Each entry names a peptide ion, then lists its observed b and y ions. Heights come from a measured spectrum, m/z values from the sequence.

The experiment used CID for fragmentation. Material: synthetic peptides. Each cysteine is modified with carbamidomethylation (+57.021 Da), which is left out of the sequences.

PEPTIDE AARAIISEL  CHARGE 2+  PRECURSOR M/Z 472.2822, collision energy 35
mz:143.081 rel:0.003 assignment:b2; mz:242.156 rel:0.005 assignment:b5^2; mz:261.145 rel:0.096 assignment:y2
mz:299.183 rel:0.039 assignment:b3; mz:342.214 rel:0.022 assignment:b7^2; mz:348.177 rel:0.531 assignment:y3
mz:370.220 rel:0.019 assignment:b4; mz:401.245 rel:0.088 assignment:y7^2; mz:406.735 rel:1.000 assignment:b8^2
mz:461.261 rel:0.265 assignment:y4; mz:483.304 rel:0.338 assignment:b5; mz:574.345 rel:0.013 assignment:y5
mz:596.388 rel:0.900 assignment:b6; mz:645.382 rel:0.031 assignment:y6; mz:683.420 rel:0.299 assignment:b7
mz:801.483 rel:0.014 assignment:y7; mz:812.462 rel:0.667 assignment:b8; mz:872.520 rel:0.002 assignment:y8

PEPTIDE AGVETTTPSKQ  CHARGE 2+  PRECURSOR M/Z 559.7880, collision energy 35
mz:228.134 rel:0.062 assignment:b3; mz:275.171 rel:0.065 assignment:y2; mz:280.656 rel:0.001 assignment:y5^2
mz:331.179 rel:0.002 assignment:y6^2; mz:357.177 rel:0.095 assignment:b4; mz:362.203 rel:0.040 assignment:y3
mz:381.703 rel:0.001 assignment:y7^2; mz:446.225 rel:0.011 assignment:y8^2; mz:458.225 rel:0.086 assignment:b5
mz:459.256 rel:1.000 assignment:y4; mz:486.753 rel:0.093 assignment:b10^2; mz:495.759 rel:0.081 assignment:y9^2
mz:524.269 rel:0.054 assignment:y10^2; mz:559.272 rel:0.003 assignment:b6; mz:560.304 rel:0.010 assignment:y5
mz:660.320 rel:0.320 assignment:b7; mz:661.352 rel:0.387 assignment:y6; mz:757.373 rel:0.010 assignment:b8
mz:762.399 rel:0.366 assignment:y7; mz:844.405 rel:0.049 assignment:b9; mz:891.442 rel:0.271 assignment:y8
mz:972.500 rel:0.426 assignment:b10; mz:990.510 rel:0.012 assignment:y9; mz:1047.532 rel:0.005 assignment:y10

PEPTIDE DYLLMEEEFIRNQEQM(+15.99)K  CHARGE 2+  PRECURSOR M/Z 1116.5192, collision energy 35
mz:392.182 rel:0.378 assignment:b3; mz:422.207 rel:0.092 assignment:y3; mz:505.266 rel:0.273 assignment:b4
mz:551.249 rel:0.126 assignment:y4; mz:605.306 rel:0.029 assignment:y9^2; mz:636.306 rel:0.103 assignment:b5
mz:679.308 rel:0.074 assignment:y5; mz:720.347 rel:0.074 assignment:b11^2; mz:734.348 rel:0.129 assignment:y11^2
mz:765.349 rel:0.160 assignment:b6; mz:777.369 rel:0.033 assignment:b12^2; mz:793.351 rel:0.295 assignment:y6
mz:798.870 rel:0.076 assignment:y12^2; mz:841.398 rel:0.026 assignment:b13^2; mz:864.390 rel:0.250 assignment:y13^2
mz:894.391 rel:0.288 assignment:b7; mz:905.919 rel:0.060 assignment:b14^2; mz:920.932 rel:0.417 assignment:y14^2
mz:949.452 rel:1.000 assignment:y7; mz:969.949 rel:0.106 assignment:b15^2; mz:977.474 rel:0.329 assignment:y15^2
mz:1023.434 rel:0.404 assignment:b8; mz:1043.466 rel:0.162 assignment:b16^2; mz:1062.536 rel:0.427 assignment:y8
mz:1170.502 rel:0.408 assignment:b9; mz:1209.604 rel:0.476 assignment:y9; mz:1283.586 rel:0.296 assignment:b10
mz:1338.647 rel:0.438 assignment:y10; mz:1439.688 rel:0.834 assignment:b11; mz:1467.690 rel:0.278 assignment:y11
mz:1553.730 rel:0.201 assignment:b12; mz:1596.732 rel:0.240 assignment:y12; mz:1681.789 rel:0.334 assignment:b13
mz:1727.773 rel:0.147 assignment:y13; mz:1810.832 rel:0.593 assignment:b14; mz:1840.857 rel:0.048 assignment:y14
mz:1938.890 rel:0.272 assignment:b15

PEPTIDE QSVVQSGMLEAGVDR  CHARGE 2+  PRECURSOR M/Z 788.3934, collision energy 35
mz:216.098 rel:0.001 assignment:b2; mz:290.146 rel:0.132 assignment:y2; mz:315.166 rel:0.143 assignment:b3
mz:380.203 rel:0.023 assignment:y7^2; mz:389.214 rel:0.080 assignment:y3; mz:414.235 rel:0.120 assignment:b4
mz:446.236 rel:0.385 assignment:y4; mz:474.234 rel:0.012 assignment:y9^2; mz:517.273 rel:0.571 assignment:y5
mz:517.750 rel:0.571 assignment:y10^2; mz:542.293 rel:0.141 assignment:b5; mz:581.780 rel:0.084 assignment:y11^2
mz:629.325 rel:0.113 assignment:b6; mz:631.314 rel:0.071 assignment:y12^2; mz:646.315 rel:0.610 assignment:y6
mz:686.347 rel:0.050 assignment:b7; mz:724.364 rel:0.097 assignment:y14^2; mz:759.400 rel:0.513 assignment:y7
mz:817.387 rel:0.062 assignment:b8; mz:890.440 rel:0.168 assignment:y8; mz:930.471 rel:0.115 assignment:b9
mz:947.461 rel:0.621 assignment:y9; mz:1034.494 rel:1.000 assignment:y10; mz:1059.514 rel:0.144 assignment:b10
mz:1130.551 rel:0.098 assignment:b11; mz:1162.552 rel:0.693 assignment:y11; mz:1187.573 rel:0.034 assignment:b12
mz:1261.620 rel:0.304 assignment:y12; mz:1286.641 rel:0.073 assignment:b13; mz:1360.689 rel:0.072 assignment:y13
mz:1401.668 rel:0.085 assignment:b14; mz:1447.721 rel:0.011 assignment:y14

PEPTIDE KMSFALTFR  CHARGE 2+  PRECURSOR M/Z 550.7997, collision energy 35
mz:175.119 rel:0.022 assignment:y1; mz:260.143 rel:0.082 assignment:b2; mz:283.144 rel:0.008 assignment:b5^2
mz:304.182 rel:0.002 assignment:y5^2; mz:322.187 rel:0.031 assignment:y2; mz:347.175 rel:0.031 assignment:b3
mz:390.210 rel:0.031 assignment:b7^2; mz:421.232 rel:0.008 assignment:y7^2; mz:423.235 rel:0.211 assignment:y3
mz:486.752 rel:0.017 assignment:y8^2; mz:494.243 rel:0.045 assignment:b4; mz:536.319 rel:0.180 assignment:y4
mz:565.280 rel:0.088 assignment:b5; mz:607.356 rel:0.193 assignment:y5; mz:678.364 rel:0.072 assignment:b6
mz:754.425 rel:0.163 assignment:y6; mz:779.412 rel:0.022 assignment:b7; mz:841.457 rel:1.000 assignment:y7
mz:926.480 rel:0.037 assignment:b8; mz:972.497 rel:0.927 assignment:y8

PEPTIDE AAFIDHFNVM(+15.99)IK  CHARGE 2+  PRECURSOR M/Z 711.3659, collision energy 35
mz:260.197 rel:0.089 assignment:y2; mz:290.150 rel:0.225 assignment:b3; mz:328.164 rel:0.007 assignment:b6^2
mz:384.210 rel:0.005 assignment:y6^2; mz:403.234 rel:0.067 assignment:b4; mz:407.232 rel:0.185 assignment:y3
mz:452.739 rel:0.237 assignment:y7^2; mz:458.719 rel:0.001 assignment:b8^2; mz:506.301 rel:0.173 assignment:y4
mz:508.253 rel:0.057 assignment:b9^2; mz:510.253 rel:0.182 assignment:y8^2; mz:518.261 rel:0.135 assignment:b5
mz:566.795 rel:0.410 assignment:y9^2; mz:581.771 rel:0.173 assignment:b10^2; mz:620.344 rel:0.354 assignment:y5
mz:638.313 rel:0.098 assignment:b11^2; mz:640.329 rel:1.000 assignment:y10^2; mz:655.320 rel:0.337 assignment:b6
mz:675.847 rel:0.288 assignment:y11^2; mz:767.412 rel:0.515 assignment:y6; mz:802.388 rel:0.313 assignment:b7
mz:904.471 rel:0.770 assignment:y7; mz:916.431 rel:0.181 assignment:b8; mz:1015.500 rel:0.353 assignment:b9
mz:1019.498 rel:0.948 assignment:y8; mz:1132.582 rel:0.184 assignment:y9; mz:1162.535 rel:0.370 assignment:b10
mz:1275.619 rel:0.266 assignment:b11; mz:1279.650 rel:0.024 assignment:y10; mz:1350.688 rel:0.013 assignment:y11

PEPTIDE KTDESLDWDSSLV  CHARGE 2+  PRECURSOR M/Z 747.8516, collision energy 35
mz:230.150 rel:0.007 assignment:b2; mz:231.170 rel:0.059 assignment:y2; mz:318.202 rel:0.029 assignment:y3
mz:345.177 rel:0.033 assignment:b3; mz:395.185 rel:0.006 assignment:b7^2; mz:405.234 rel:0.055 assignment:y4
mz:474.219 rel:0.140 assignment:b4; mz:488.225 rel:0.016 assignment:b8^2; mz:520.261 rel:0.140 assignment:y5
mz:545.738 rel:0.043 assignment:b9^2; mz:561.251 rel:0.088 assignment:b5; mz:589.254 rel:0.098 assignment:b10^2
mz:632.770 rel:0.204 assignment:b11^2; mz:674.336 rel:0.558 assignment:b6; mz:689.312 rel:1.000 assignment:b12^2
mz:706.341 rel:0.307 assignment:y6; mz:789.362 rel:0.404 assignment:b7; mz:821.368 rel:0.230 assignment:y7
mz:934.452 rel:0.097 assignment:y8; mz:975.442 rel:0.602 assignment:b8; mz:1021.484 rel:0.123 assignment:y9
mz:1090.469 rel:0.248 assignment:b9; mz:1150.526 rel:0.029 assignment:y10; mz:1177.501 rel:0.171 assignment:b10
mz:1264.533 rel:0.488 assignment:b11; mz:1265.553 rel:0.232 assignment:y11; mz:1366.601 rel:0.005 assignment:y12
mz:1377.617 rel:0.078 assignment:b12

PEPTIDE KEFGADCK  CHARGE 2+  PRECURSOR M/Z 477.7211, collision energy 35
mz:147.113 rel:0.032 assignment:y1; mz:247.107 rel:0.006 assignment:y4^2; mz:258.145 rel:0.067 assignment:b2
mz:267.140 rel:0.004 assignment:b5^2; mz:307.143 rel:0.967 assignment:y2; mz:324.653 rel:0.017 assignment:b6^2
mz:349.152 rel:0.020 assignment:y6^2; mz:404.668 rel:0.072 assignment:b7^2; mz:405.213 rel:0.072 assignment:b3
mz:413.674 rel:0.086 assignment:y7^2; mz:422.170 rel:0.067 assignment:y3; mz:462.235 rel:0.202 assignment:b4
mz:493.208 rel:0.021 assignment:y4; mz:533.272 rel:0.065 assignment:b5; mz:550.229 rel:0.098 assignment:y5
mz:648.299 rel:1.000 assignment:b6; mz:697.297 rel:0.408 assignment:y6; mz:808.329 rel:0.120 assignment:b7
mz:826.340 rel:0.504 assignment:y7

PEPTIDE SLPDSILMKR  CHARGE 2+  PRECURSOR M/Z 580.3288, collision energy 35
mz:175.119 rel:0.011 assignment:y1; mz:201.123 rel:0.011 assignment:b2; mz:298.176 rel:0.002 assignment:b3
mz:303.214 rel:0.004 assignment:y2; mz:374.231 rel:0.032 assignment:y6^2; mz:413.203 rel:0.009 assignment:b4
mz:434.254 rel:0.018 assignment:y3; mz:480.271 rel:1.000 assignment:y8^2; mz:493.273 rel:0.011 assignment:b9^2
mz:500.235 rel:0.011 assignment:b5; mz:536.813 rel:0.031 assignment:y9^2; mz:547.338 rel:0.042 assignment:y4
mz:613.319 rel:0.011 assignment:b6; mz:660.423 rel:0.010 assignment:y5; mz:726.403 rel:0.009 assignment:b7
mz:747.455 rel:0.045 assignment:y6; mz:857.444 rel:0.004 assignment:b8; mz:862.482 rel:0.017 assignment:y7
mz:959.534 rel:0.117 assignment:y8; mz:985.539 rel:0.010 assignment:b9

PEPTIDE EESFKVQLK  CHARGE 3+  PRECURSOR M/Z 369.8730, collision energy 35
mz:147.113 rel:0.011 assignment:y1; mz:194.631 rel:0.036 assignment:y3^2; mz:244.166 rel:0.050 assignment:y4^2
mz:259.092 rel:0.008 assignment:b2; mz:260.197 rel:0.065 assignment:y2; mz:308.213 rel:0.471 assignment:y5^2
mz:311.148 rel:0.002 assignment:b5^2; mz:346.124 rel:0.004 assignment:b3; mz:360.682 rel:0.048 assignment:b6^2
mz:381.747 rel:0.292 assignment:y6^2; mz:388.255 rel:0.345 assignment:y3; mz:424.711 rel:0.003 assignment:b7^2
mz:425.263 rel:1.000 assignment:y7^2; mz:481.253 rel:0.010 assignment:b8^2; mz:487.324 rel:0.063 assignment:y4
mz:489.785 rel:0.015 assignment:y8^2; mz:493.193 rel:0.002 assignment:b4; mz:615.419 rel:0.001 assignment:y5
mz:720.356 rel:0.002 assignment:b6

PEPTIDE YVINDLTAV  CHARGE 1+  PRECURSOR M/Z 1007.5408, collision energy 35
mz:376.223 rel:0.024 assignment:b3; mz:403.255 rel:0.007 assignment:y4; mz:490.266 rel:0.052 assignment:b4
mz:518.282 rel:0.009 assignment:y5; mz:605.293 rel:0.204 assignment:b5; mz:632.325 rel:0.053 assignment:y6
mz:718.377 rel:0.242 assignment:b6; mz:745.409 rel:0.108 assignment:y7; mz:819.425 rel:0.316 assignment:b7
mz:844.477 rel:0.029 assignment:y8; mz:890.462 rel:1.000 assignment:b8

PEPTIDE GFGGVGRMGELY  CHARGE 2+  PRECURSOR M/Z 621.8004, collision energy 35
mz:182.081 rel:0.037 assignment:y1; mz:205.097 rel:0.017 assignment:b2; mz:262.119 rel:0.015 assignment:b3
mz:295.165 rel:0.163 assignment:y2; mz:316.169 rel:0.038 assignment:b7^2; mz:319.140 rel:0.041 assignment:b4
mz:381.689 rel:0.001 assignment:b8^2; mz:410.200 rel:0.002 assignment:b9^2; mz:413.200 rel:0.003 assignment:y7^2
mz:418.208 rel:0.185 assignment:b5; mz:424.208 rel:0.012 assignment:y3; mz:462.734 rel:0.018 assignment:y8^2
mz:474.721 rel:0.076 assignment:b10^2; mz:481.229 rel:0.032 assignment:y4; mz:491.245 rel:0.032 assignment:y9^2
mz:519.755 rel:0.237 assignment:y10^2; mz:531.263 rel:1.000 assignment:b11^2; mz:593.290 rel:0.035 assignment:y11^2
mz:612.270 rel:0.050 assignment:y5; mz:631.331 rel:0.109 assignment:b7; mz:762.372 rel:0.100 assignment:b8
mz:768.371 rel:0.044 assignment:y6; mz:819.393 rel:0.062 assignment:b9; mz:825.392 rel:0.634 assignment:y7
mz:924.461 rel:0.071 assignment:y8; mz:948.436 rel:0.345 assignment:b10; mz:981.482 rel:0.045 assignment:y9
mz:1038.504 rel:0.114 assignment:y10; mz:1061.520 rel:0.180 assignment:b11

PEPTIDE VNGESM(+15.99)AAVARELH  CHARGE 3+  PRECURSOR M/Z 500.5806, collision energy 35
mz:156.077 rel:0.032 assignment:y1; mz:214.119 rel:0.068 assignment:b2; mz:269.161 rel:0.036 assignment:y2
mz:271.140 rel:0.010 assignment:b3; mz:277.656 rel:0.003 assignment:y4^2; mz:313.174 rel:0.012 assignment:y5^2
mz:362.709 rel:0.043 assignment:y6^2; mz:398.203 rel:0.027 assignment:y3; mz:398.227 rel:0.027 assignment:y7^2
mz:400.183 rel:0.016 assignment:b4; mz:433.746 rel:0.092 assignment:y8^2; mz:487.215 rel:0.007 assignment:b5
mz:507.263 rel:0.037 assignment:y9^2; mz:550.779 rel:0.405 assignment:y10^2; mz:554.305 rel:0.065 assignment:y4
mz:615.301 rel:0.112 assignment:y11^2; mz:616.290 rel:0.054 assignment:b12^2; mz:625.342 rel:0.022 assignment:y5
mz:634.250 rel:0.001 assignment:b6; mz:643.812 rel:1.000 assignment:y12^2; mz:672.832 rel:0.023 assignment:b13^2
mz:700.833 rel:0.316 assignment:y13^2; mz:705.287 rel:0.004 assignment:b7; mz:724.410 rel:0.013 assignment:y6
mz:776.324 rel:0.009 assignment:b8; mz:795.447 rel:0.015 assignment:y7; mz:866.484 rel:0.003 assignment:y8
mz:875.393 rel:0.002 assignment:b9; mz:946.430 rel:0.005 assignment:b10; mz:1100.552 rel:0.001 assignment:y10
mz:1229.594 rel:0.001 assignment:y11; mz:1231.574 rel:0.001 assignment:b12